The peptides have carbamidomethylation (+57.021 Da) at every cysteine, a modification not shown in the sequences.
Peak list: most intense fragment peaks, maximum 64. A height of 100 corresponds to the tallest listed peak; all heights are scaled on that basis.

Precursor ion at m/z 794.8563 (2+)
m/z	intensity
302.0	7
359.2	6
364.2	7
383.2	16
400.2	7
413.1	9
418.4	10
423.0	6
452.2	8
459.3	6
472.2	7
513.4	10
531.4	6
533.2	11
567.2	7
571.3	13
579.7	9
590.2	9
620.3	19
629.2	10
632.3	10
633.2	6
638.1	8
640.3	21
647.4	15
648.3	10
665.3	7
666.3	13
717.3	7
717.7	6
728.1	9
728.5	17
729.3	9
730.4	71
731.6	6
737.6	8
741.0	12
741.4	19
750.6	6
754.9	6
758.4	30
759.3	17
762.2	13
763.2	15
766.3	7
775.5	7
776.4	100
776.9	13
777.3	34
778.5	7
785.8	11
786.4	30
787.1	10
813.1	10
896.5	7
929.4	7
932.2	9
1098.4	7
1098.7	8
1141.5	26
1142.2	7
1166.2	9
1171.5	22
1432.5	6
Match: MNGQPLGDENDRSR, probability 0.99
Source protein: RRM domain-containing protein (AB1Y20_011505, A0AB34IIF3) | Precursor neutral mass: 1587.698 Da | Order taken from the database: M1-Q4, L6-D8, R12-R14
Interpreted peaks: 418.4 [y(3)] | 533.2 [y(4)] | 647.4 [y(5)] | 776.4 [y(6)] | 531.4 [y(9)++] | 579.7 [y(10)++] | 1171.5 [b(11)] | 400.2 [y(3)-H2O] | 758.4 [y(6)-H2O] | 1141.5 [y(10)-NH3] | 413.1 [b(4)-H2O] | 785.8 [parent-H2O++] | 759.3 [y(6)-H2O M+1]

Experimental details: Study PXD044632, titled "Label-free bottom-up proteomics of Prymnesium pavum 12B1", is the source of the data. The specimen is from Prymnesium parvum. The sample: strain: 12B1; material: lyophilized cell pellet; extract: tryptic peptides (urea/SDS lysate). Proteins were cut into peptides with trypsin. Tandem mass spectra were obtained on Orbitrap Fusion by means of CID fragmentation. Expect fragment mass errors of up to 0.5 m/z.